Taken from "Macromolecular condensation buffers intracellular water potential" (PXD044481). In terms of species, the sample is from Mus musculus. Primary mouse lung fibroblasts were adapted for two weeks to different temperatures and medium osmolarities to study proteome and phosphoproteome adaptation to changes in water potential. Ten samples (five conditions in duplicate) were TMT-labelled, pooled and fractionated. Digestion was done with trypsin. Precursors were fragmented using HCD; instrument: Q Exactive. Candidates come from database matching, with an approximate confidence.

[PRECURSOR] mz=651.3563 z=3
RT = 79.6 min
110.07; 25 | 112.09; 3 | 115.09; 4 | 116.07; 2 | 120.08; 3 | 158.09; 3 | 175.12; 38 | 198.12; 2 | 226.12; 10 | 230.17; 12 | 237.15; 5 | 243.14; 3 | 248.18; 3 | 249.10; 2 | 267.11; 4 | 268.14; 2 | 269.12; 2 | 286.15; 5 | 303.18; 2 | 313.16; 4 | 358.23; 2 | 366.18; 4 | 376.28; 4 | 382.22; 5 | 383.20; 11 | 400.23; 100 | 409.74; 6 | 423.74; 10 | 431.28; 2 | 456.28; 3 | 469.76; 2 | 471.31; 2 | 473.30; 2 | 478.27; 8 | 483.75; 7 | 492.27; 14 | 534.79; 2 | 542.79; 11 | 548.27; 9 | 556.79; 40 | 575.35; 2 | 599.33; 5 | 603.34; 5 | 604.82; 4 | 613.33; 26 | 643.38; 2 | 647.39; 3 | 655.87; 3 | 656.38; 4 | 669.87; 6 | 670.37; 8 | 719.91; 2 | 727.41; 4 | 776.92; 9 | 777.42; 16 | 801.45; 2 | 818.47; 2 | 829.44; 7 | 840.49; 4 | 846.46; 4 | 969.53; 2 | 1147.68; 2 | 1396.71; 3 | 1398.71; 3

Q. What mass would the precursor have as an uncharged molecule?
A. 1951.047 Da, the result of (m/z minus 1.00728) times 3.

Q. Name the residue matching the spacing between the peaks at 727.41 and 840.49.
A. Gap 113.08: leucine or isoleucine (L/I), residue mass 113.08.

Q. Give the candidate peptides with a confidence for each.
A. [+229.1629]-SRFPEHELIVDPQR, 0.99

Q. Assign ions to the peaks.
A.
175.12	y1 +R
303.18	y2 +Q
400.23	y3 +P
727.41	y6 +IVD
840.49	y7 +L
969.53	y8 +E
473.30	b2 +[+229.1629]-SR
237.15	b2 2+
846.46	b5 +FPE
423.74	b5 2+
492.27	b6 2+ +H
556.79	b7 2+ +E
613.33	b8 2+ +L
669.87	b9 2+ +I
776.92	b11 2+ +VD
158.09	y1-NH3
286.15	y2-NH3
382.22	y3-H2O
383.20	y3-NH3
456.28	b2-NH3
603.34	b3-NH3
829.44	b5-NH3
483.75	b6-NH3 2+
548.27	b7-NH3 2+
604.82	b8-NH3 2+
818.47	a5
198.12	PQ-CO internal
226.12	PQ internal
249.10	EH-H2O internal
267.11	EH internal
110.07	imm(H)
112.09	imm(R-NH3)
120.08	imm(F)
230.17	intact tag
670.37	b9 2+ iso1
777.42	b11 2+ iso1

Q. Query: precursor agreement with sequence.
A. Using the theoretical m/z of 651.3566, one obtains an error of -0.4 ppm.

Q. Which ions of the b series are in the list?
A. b2, b5, b6, b7, b8, b9 and b11.

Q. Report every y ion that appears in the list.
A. y1, y2, y3, y6, y7 and y8.